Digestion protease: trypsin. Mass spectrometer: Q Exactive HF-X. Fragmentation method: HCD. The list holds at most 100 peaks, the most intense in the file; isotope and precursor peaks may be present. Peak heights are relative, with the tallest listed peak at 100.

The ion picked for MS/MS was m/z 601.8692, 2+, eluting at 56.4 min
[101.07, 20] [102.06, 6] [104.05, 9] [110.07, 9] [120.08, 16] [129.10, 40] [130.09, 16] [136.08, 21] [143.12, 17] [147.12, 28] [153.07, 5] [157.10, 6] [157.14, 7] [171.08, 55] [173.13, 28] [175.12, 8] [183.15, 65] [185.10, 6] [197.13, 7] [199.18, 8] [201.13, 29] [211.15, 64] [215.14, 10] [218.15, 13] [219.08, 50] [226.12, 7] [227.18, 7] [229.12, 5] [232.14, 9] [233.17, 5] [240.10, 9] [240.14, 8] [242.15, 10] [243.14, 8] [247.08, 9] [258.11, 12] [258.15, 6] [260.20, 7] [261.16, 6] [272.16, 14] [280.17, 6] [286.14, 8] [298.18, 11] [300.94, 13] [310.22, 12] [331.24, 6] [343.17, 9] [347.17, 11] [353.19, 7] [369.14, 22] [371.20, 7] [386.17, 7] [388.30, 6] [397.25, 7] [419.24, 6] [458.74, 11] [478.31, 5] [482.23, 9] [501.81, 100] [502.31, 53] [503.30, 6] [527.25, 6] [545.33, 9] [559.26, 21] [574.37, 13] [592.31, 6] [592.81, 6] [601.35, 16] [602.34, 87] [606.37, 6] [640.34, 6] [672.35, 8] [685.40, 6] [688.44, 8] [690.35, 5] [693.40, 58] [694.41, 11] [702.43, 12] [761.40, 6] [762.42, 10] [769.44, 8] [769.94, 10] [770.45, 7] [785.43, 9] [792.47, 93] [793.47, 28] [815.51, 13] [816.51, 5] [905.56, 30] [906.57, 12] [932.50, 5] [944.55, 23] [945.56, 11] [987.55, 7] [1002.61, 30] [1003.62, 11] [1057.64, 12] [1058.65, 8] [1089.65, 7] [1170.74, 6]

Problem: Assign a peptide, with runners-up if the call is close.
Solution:
  ISPLVSQFLAK [firm, 99%]

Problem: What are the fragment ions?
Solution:
* 501.81 = y_9++
* 792.47 = y_7
* 693.40 = y_6
* 502.31 = y_9++ M+1
* 129.10 = y_1-H2O
* 905.56 = y_8
* 1002.61 = y_9
* 201.13 = b_2
* 147.12 = y_1
* 793.47 = y_7 M+1
* 173.13 = a_2
* 101.07 = imm. Q
* 130.09 = y_1-NH3
* 120.08 = imm. F
* 218.15 = y_2
* 310.22 = int PLV
* 906.57 = y_8 M+1
* 298.18 = b_3
* 1003.62 = y_9 M+1
* 694.41 = y_6 M+1
* 545.33 = y_10++
* 1089.65 = y_10
* 397.25 = int SPLV
* 331.24 = y_3
* 606.37 = y_5
* 280.17 = b_3-H2O
* 478.31 = y_4
Another precursor seems to contribute: DMQEQLIELQADLKK [z=3] - b_2 247.08, y_3 388.30, y_5 574.37, y_6 702.43, y_7 815.51, y_8 944.55, y_9 1057.64